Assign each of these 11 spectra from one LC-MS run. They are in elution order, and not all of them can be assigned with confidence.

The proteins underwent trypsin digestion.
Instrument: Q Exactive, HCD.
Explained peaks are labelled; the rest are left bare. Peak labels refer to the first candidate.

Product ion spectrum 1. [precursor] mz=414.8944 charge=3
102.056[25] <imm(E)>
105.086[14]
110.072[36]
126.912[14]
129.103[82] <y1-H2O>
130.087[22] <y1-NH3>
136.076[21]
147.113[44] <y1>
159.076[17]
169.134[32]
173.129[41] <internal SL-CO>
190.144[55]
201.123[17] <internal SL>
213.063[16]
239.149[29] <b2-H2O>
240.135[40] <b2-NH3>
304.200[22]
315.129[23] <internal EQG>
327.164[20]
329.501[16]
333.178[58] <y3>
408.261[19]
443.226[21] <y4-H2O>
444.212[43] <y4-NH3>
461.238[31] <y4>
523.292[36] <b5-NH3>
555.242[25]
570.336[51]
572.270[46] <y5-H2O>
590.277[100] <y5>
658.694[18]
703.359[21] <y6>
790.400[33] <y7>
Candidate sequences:
#1 QKPVSLEQGEK, probability 0.99
Formula: C53H91N15O19
Order not shown by the fragments: Q1-V4, G9-E10

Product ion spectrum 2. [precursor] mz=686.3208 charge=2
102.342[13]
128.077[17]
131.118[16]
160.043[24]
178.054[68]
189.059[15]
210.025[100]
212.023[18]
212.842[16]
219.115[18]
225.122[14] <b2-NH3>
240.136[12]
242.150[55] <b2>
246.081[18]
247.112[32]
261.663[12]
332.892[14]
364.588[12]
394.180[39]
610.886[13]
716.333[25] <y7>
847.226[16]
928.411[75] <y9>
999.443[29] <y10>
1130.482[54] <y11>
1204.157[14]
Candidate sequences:
#1 IQMAPDSGGQPDR, probability 0.90
Formula: C55H90N18O21S
Order not shown by the fragments: I1-Q2, P5-D6, S7-R13

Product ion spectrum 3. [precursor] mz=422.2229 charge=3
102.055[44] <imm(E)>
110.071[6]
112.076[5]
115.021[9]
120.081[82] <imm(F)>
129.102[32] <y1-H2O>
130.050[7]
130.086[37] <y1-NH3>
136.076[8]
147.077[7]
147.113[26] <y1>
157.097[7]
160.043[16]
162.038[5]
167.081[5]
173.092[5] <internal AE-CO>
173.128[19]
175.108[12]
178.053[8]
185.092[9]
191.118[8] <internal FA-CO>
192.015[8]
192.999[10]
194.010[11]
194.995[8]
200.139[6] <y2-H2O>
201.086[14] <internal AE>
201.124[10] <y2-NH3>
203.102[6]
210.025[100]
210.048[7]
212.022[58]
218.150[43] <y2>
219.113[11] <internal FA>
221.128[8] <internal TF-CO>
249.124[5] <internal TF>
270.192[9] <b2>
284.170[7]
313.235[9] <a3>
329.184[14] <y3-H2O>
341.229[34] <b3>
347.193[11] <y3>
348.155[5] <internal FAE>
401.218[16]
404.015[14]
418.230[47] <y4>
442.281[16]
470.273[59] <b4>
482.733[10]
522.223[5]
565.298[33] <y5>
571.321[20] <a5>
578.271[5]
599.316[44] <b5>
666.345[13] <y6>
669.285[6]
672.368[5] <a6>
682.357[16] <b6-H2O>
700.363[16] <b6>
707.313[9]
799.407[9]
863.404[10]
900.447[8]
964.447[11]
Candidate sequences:
#1 RLAEETFAEAK, probability 0.99
Formula: C55H89N15O19
Order not shown by the fragments: R1-L2

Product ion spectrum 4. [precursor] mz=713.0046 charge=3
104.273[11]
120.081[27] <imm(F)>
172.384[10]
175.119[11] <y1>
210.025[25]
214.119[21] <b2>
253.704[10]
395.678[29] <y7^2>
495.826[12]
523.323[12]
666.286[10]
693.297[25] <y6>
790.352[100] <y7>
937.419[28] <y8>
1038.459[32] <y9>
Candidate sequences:
#1 VNTDGAKDQGITFPSGDMQR, probability 0.90
Formula: C88H141N27O33S
Order not shown by the fragments: V1-N2, T3-I11, S15-Q19

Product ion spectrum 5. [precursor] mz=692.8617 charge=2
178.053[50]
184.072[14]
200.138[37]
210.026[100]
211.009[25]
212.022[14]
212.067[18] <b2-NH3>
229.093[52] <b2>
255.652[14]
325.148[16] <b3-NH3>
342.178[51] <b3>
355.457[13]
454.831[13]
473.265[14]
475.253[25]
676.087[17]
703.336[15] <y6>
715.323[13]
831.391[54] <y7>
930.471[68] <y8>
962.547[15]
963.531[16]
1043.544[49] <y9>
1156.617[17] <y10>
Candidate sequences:
#1 NNLLVQQAEEAR, probability 0.90
Formula: C57H97N19O21
Order not shown by the fragments: Q7-R12

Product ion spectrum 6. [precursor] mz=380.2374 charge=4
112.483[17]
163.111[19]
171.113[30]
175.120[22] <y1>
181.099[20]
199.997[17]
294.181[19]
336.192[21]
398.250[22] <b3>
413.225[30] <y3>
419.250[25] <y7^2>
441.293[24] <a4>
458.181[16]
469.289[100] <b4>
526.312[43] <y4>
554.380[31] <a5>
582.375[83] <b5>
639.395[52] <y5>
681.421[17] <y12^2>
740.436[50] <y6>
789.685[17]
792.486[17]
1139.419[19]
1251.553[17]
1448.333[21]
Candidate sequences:
#1 RIQALVPTILTHR, probability 0.99
Formula: C68H120N22O17
Order not shown by the fragments: I2-Q3, T11-H12

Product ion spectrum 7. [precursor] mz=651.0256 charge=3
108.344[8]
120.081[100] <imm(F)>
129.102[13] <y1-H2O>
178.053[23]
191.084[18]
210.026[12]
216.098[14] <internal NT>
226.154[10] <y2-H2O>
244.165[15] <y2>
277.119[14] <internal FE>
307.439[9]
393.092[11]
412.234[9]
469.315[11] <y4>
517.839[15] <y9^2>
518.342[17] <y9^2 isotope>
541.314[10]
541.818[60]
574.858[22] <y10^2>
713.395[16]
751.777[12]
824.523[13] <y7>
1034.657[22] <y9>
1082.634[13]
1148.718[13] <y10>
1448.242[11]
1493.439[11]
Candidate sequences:
#1 [Gln->pyro-Glu]-QTFENTVNPILNKPKPK, probability 0.90
Formula: C89H143N23O26
Order not shown by the fragments: Q1-V7, P9-I10, L11-K13, P14-K15, P16-K17

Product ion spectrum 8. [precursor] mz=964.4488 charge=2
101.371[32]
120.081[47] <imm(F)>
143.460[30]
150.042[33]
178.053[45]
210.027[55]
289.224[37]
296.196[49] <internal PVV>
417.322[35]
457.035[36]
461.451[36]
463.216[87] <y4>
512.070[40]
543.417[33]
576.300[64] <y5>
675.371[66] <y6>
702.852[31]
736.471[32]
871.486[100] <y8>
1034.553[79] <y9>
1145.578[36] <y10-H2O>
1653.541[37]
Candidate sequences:
#1 FSESENAEYPVVISDNK, probability 0.90
Formula: C84H126N20O32
Order not shown by the fragments: F1-E8, P10-V11, S14-K17

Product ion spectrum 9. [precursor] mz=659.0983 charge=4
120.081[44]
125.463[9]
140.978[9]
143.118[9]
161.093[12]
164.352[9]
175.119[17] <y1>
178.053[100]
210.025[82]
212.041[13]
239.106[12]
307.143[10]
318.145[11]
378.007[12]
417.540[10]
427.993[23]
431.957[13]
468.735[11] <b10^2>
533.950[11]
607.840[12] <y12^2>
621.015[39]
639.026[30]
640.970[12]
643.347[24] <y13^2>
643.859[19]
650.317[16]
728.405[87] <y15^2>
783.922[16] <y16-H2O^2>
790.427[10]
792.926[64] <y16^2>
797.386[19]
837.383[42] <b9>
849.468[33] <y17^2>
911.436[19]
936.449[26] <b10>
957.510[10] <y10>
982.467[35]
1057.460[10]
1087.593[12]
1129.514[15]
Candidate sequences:
#1 SGDHLAAANVLEGLATRPGSGATLAQR, probability 0.90
Formula: C110H185N37O38
Order not shown by the fragments: S1-N9, G13-L14, T16-R17, P18-Q26

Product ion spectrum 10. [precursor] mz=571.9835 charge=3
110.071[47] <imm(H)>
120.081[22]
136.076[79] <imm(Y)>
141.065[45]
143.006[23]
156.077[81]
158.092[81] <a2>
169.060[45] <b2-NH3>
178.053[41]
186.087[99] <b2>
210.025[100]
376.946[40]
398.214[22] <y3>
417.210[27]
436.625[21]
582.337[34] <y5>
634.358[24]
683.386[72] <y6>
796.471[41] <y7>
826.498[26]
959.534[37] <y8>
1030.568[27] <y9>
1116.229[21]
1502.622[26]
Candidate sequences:
#1 NAGQISLAYLTAINHK, probability 0.45
#2 NAGQLSLAYLTAINHK, probability 0.45

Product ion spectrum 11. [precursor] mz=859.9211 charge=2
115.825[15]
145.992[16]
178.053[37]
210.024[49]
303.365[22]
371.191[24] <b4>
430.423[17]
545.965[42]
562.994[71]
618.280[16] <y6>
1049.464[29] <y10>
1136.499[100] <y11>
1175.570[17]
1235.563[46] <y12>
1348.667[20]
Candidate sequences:
#1 ELGALVSC[Carbamidomethyl]SALAGDAER, probability 0.90
Formula: C70H119N21O27S
Order not shown by the fragments: E1-A4, C8-L11, A12-R17